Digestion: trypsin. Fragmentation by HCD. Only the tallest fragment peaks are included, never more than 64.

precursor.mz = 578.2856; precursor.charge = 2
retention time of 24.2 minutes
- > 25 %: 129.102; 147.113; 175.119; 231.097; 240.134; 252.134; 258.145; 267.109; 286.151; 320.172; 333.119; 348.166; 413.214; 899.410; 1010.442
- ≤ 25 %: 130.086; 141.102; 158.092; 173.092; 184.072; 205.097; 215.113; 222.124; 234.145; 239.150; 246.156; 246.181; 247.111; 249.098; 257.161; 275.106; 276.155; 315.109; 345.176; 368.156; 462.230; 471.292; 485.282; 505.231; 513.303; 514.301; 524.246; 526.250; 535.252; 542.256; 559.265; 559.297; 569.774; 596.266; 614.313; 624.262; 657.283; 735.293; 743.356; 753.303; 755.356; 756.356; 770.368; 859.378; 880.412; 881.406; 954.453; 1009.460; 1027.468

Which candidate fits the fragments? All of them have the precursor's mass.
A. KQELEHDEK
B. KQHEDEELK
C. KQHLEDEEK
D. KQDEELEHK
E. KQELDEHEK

E. b and y ions matched: 10 for A, 6 for B, 8 for C, 8 for D and 14 for E.

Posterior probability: 0.99
Annotation: {"129.102": "y1-H2O", "130.086": "y1-NH3", "147.113": "y1", "239.150": "b2-H2O", "240.134": "b2-NH3", "257.161": "b2", "258.145": "y2-H2O", "276.155": "y2", "413.214": "y3", "505.231": "b8++", "524.246": "y4-H2O", "542.256": "y4", "569.774": "precursor-NH3++", "614.313": "b5", "657.283": "y5", "743.356": "b6", "770.368": "y6", "880.412": "b7", "881.406": "y7-H2O", "899.410": "y7", "1009.460": "b8", "1010.442": "y8-NH3", "1027.468": "y8"}